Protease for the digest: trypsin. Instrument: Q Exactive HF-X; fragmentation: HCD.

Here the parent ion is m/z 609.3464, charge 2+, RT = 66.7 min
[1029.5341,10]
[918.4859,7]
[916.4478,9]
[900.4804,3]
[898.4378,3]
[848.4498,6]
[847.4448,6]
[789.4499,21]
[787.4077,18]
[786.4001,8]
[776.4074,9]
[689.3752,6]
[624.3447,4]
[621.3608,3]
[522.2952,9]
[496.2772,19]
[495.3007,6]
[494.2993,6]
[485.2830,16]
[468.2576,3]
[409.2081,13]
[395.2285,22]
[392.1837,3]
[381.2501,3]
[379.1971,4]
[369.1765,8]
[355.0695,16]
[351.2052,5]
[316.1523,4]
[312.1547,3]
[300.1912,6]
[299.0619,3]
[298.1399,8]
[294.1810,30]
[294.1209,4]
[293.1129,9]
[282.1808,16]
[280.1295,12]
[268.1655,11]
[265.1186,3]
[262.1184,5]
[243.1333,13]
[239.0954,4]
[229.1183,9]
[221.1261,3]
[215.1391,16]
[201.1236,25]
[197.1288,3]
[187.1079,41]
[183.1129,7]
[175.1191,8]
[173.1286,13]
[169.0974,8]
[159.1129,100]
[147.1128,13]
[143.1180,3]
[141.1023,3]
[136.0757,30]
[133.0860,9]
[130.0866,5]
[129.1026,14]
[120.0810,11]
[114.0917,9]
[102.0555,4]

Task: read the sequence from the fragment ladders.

With m/z 609.3464 and charge 2+, the precursor has a neutral mass of 1216.678 Da.

Reading the y ions from the C-terminus, with water plus a proton (19.018) as the start:
y1 147.1128: +128.0950 = K
y2 294.1810: +147.0682 = F
y3 409.2081: +115.0271 = a gap consistent with D
y4 522.2952: +113.0871 = L/I
y5 621.3608: +99.0656 = V
y7 789.4499: +168.0891 = a gap consistent with A + P
y8 918.4859: +129.0360 = E
Taking the last y ion from MH+ leaves 299.20 = an unresolved gap

With a proton (1.007) as the starting point, the b ladder from the N-terminus reads:
b2 201.1236: +200.1163 = a gap consistent with L/I + S, or T + V
b3 300.1912: +99.0676 = V

Sequence with mass gaps: {200.1163}VE{168.0891}VL{115.0271}FK. Mass does not tell L from I, so L stands for either.

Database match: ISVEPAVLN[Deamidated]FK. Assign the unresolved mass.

200.1163: IS, 200.116 by calculation
168.0891: PA, 168.090 by calculation
115.0271: N[Deamidated], 115.027 by calculation
Whole peptide: calculated 1216.670 Da, measured 1216.678.

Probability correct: 99%
Fragment ions: y1 (147.1128), y2 (294.1810), y3 (409.2081), y4 (522.2952), y5 (621.3608), y7 (789.4499), y7^2 (395.2285), y8 (918.4859), b2 (201.1236), b3 (300.1912), y1-H2O (129.1026), y1-NH3 (130.0866), y3-NH3 (392.1837), y8-H2O (900.4804), b2-H2O (183.1129), b3-H2O (282.1808), a2 (173.1286), internal-PAV (268.1655), internal-EPA-H2O (280.1295), internal-EPA (298.1399), internal-SVE (316.1523), internal-PAVL (381.2501), internal-PAVLN[Deamidated] (496.2772), imm(E) (102.0555), imm(F) (120.0810)